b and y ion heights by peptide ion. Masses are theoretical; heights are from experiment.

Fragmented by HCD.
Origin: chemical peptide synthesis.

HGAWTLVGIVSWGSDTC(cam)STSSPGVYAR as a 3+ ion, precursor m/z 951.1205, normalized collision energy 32
175.119 | 19 [y1]
195.088 | 7 [b2]
246.156 | 15 [y2]
266.125 | 9 [b3]
331.685 | 8 [y6++]
383.206 | 9 [b7++]
409.219 | 40 [y3]
411.716 | 9 [b8++]
452.204 | 7 [b4]
468.259 | 12 [b9++]
508.288 | 4 [y4]
517.793 | 4 [b10++]
553.252 | 9 [b5]
565.309 | 7 [y5]
662.362 | 100 [y6]
666.336 | 27 [b6]
749.394 | 42 [y7]
765.404 | 51 [b7]
822.426 | 54 [b8]
834.412 | 4 [b16++]
836.426 | 40 [y8]
935.510 | 61 [b9]
937.474 | 33 [y9]
1024.506 | 46 [y10]
1034.578 | 44 [b10]
1121.610 | 20 [b11]
1184.536 | 34 [y11]
1285.584 | 19 [y12]
1307.690 | 8 [b12]
1364.711 | 6 [b13]
1400.611 | 11 [y13]
1487.643 | 12 [y14]
1544.665 | 28 [y15]
1730.744 | 5 [y16]
1817.776 | 7 [y17]

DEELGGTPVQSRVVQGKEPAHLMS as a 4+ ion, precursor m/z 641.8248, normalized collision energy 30
106.050 | 2 [y1]
237.090 | 8 [y2]
245.077 | 100 [b2]
350.174 | 3 [y3]
374.119 | 82 [b3]
487.203 | 6 [b4]
544.225 | 1 [b5]
549.274 | 2 [y10++]
589.317 | 2 [y16+++]
598.808 | 1 [y11++]
621.668 | 64 [y17+++]
655.323 | 16 [y6]
674.358 | 8 [y19+++]
693.355 | 32 [b20+++]
726.393 | 2 [y13++]
731.060 | 7 [y21+++]
769.909 | 5 [y14++]
784.366 | 3 [y7]
833.938 | 9 [y15++]
883.473 | 7 [y16++]
912.461 | 2 [y8]
931.999 | 42 [y17++]
969.482 | 3 [y9]
982.523 | 1 [y18++]
1011.033 | 3 [y19++]
1039.544 | 10 [y20++]
1097.541 | 2 [y10]

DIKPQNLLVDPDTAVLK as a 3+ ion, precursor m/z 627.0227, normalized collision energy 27
147.113 | 3 [y1]
229.118 | 10 [b2]
260.197 | 4 [y2]
348.687 | 25 [b6++]
357.213 | 2 [b3]
359.265 | 3 [y3]
372.219 | 49 [y7++]
405.229 | 36 [b7++]
429.732 | 13 [y8++]
430.302 | 3 [y4]
461.771 | 11 [b8++]
479.266 | 2 [y9++]
511.306 | 2 [b9++]
531.350 | 10 [y5]
535.808 | 1 [y10++]
582.325 | 9 [b5]
646.377 | 7 [y6]
696.367 | 70 [b6]
743.430 | 100 [y7]
761.927 | 2 [y14++]
809.452 | 70 [b7]
825.975 | 8 [y15++]
858.457 | 77 [y8]
922.536 | 33 [b8]
957.525 | 88 [y9]
1021.604 | 4 [b9]
1070.609 | 23 [y10]
1136.631 | 6 [b10]

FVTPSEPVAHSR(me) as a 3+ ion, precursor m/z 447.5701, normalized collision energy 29
189.135 | 4 [y1]
207.116 | 4 [y3++]
242.635 | 3 [y4++]
247.144 | 33 [b2]
276.167 | 7 [y2]
340.696 | 37 [y6++]
348.192 | 6 [b3]
405.217 | 3 [y7++]
413.226 | 11 [y3]
448.733 | 13 [y8++]
484.263 | 23 [y4]
497.259 | 53 [y9++]
547.783 | 26 [y10++]
583.331 | 9 [y5]
680.384 | 100 [y6]
809.426 | 12 [y7]
896.458 | 26 [y8]
993.511 | 4 [y9]

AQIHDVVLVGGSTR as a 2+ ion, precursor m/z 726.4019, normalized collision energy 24
175.119 | 5 [y1]
200.103 | 50 [b2]
313.187 | 11 [b3]
420.220 | 6 [y4]
450.246 | 34 [b4]
477.242 | 44 [y5]
565.273 | 26 [b5]
570.312 | 100 [y11++]
576.310 | 23 [y6]
626.854 | 59 [y12++]
664.341 | 33 [b6]
689.394 | 34 [y7]
690.883 | 7 [y13++]
763.410 | 23 [b7]
788.462 | 47 [y8]
876.494 | 19 [b8]
887.531 | 33 [y9]
975.562 | 26 [b9]
1002.558 | 69 [y10]
1139.617 | 46 [y11]
1252.701 | 11 [y12]

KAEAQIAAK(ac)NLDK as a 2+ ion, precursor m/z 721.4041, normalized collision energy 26
147.113 | 25 [y1]
200.139 | 14 [b2]
262.140 | 27 [y2]
329.182 | 22 [b3]
375.224 | 15 [y3]
400.219 | 18 [b4]
477.274 | 5 [b9++]
489.267 | 19 [y4]
528.278 | 19 [b5]
534.296 | 7 [b10++]
590.838 | 8 [b11++]
621.838 | 2 [y11++]
641.362 | 48 [b6]
648.351 | 3 [b12++]
657.357 | 6 [y12++]
659.372 | 22 [y5]
712.399 | 61 [b7]
730.409 | 43 [y6]
783.436 | 21 [b8]
801.446 | 100 [y7]
914.531 | 57 [y8]
953.541 | 24 [b9]
1042.589 | 38 [y9]
1067.584 | 17 [b10]
1113.626 | 41 [y10]
1180.668 | 19 [b11]
1242.669 | 47 [y11]
1295.695 | 30 [b12]
1313.706 | 55 [y12]

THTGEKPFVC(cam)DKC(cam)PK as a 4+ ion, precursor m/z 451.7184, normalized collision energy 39
147.113 | 19 [y1]
239.114 | 100 [b2]
244.166 | 36 [y2]
266.649 | 2 [y4++]
340.162 | 13 [b3]
376.190 | 1 [b7++]
384.184 | 7 [y9+++]
397.183 | 9 [b4]
404.196 | 24 [y3]
453.712 | 12 [y7++]
526.226 | 9 [b5]
527.246 | 15 [y8++]
532.291 | 20 [y4]
575.773 | 14 [y9++]
647.318 | 13 [y5]
654.321 | 3 [b6]
807.349 | 38 [y6]
906.417 | 16 [y7]
1053.486 | 9 [y8]
1150.538 | 5 [y9]

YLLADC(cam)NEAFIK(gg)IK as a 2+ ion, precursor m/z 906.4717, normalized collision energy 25
147.113 | 13 [y1]
260.197 | 21 [y2]
277.155 | 83 [b2]
390.239 | 42 [b3]
461.276 | 11 [b4]
502.335 | 49 [y3]
576.303 | 13 [b5]
615.419 | 24 [y4]
676.337 | 15 [y10++]
711.856 | 36 [y11++]
736.333 | 5 [b6]
762.487 | 27 [y5]
768.398 | 100 [y12++]
824.940 | 14 [y13++]
833.524 | 34 [y6]
962.567 | 18 [y7]
979.419 | 9 [b8]
1050.456 | 6 [b9]
1076.610 | 28 [y8]
1197.525 | 12 [b10]
1236.641 | 32 [y9]
1310.609 | 10 [b11]
1351.667 | 70 [y10]
1422.705 | 66 [y11]
1535.789 | 25 [y12]
1552.746 | 6 [b12]

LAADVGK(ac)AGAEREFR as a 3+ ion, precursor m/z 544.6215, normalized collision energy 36
175.119 | 10 [y1]
185.128 | 29 [b2]
256.166 | 3 [b3]
304.169 | 3 [y4++]
322.187 | 25 [y2]
371.193 | 3 [b4]
432.720 | 3 [y7++]
451.230 | 3 [y3]
468.238 | 8 [y8++]
513.267 | 2 [b11++]
553.291 | 5 [y9++]
581.802 | 60 [y10++]
607.331 | 3 [y4]
631.336 | 100 [y11++]
688.849 | 40 [y12++]
724.368 | 87 [y13++]
759.887 | 56 [y14++]
864.432 | 2 [y7]
935.469 | 3 [y8]

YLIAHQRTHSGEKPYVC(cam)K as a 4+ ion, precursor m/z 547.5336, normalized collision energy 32
136.075 | 68 [Y immonium]
147.113 | 19 [y1]
277.155 | 25 [b2]
307.143 | 16 [y2]
333.668 | 16 [y5++]
397.715 | 3 [y6++]
406.212 | 6 [y3]
490.747 | 3 [y8++]
507.936 | 3 [b13+++]
530.600 | 4 [y13+++]
534.263 | 6 [y9++]
540.286 | 3 [b14+++]
569.275 | 4 [y4]
576.286 | 32 [y14+++]
599.965 | 49 [y15+++]
637.660 | 100 [y16+++]
666.328 | 19 [y5]
675.355 | 28 [y17+++]
697.352 | 9 [b12++]
731.367 | 6 [y12++]
761.400 | 7 [b13++]
795.396 | 9 [y13++]
863.926 | 6 [y14++]
899.444 | 4 [y15++]
955.986 | 3 [y16++]
980.487 | 3 [y8]
1067.519 | 3 [y9]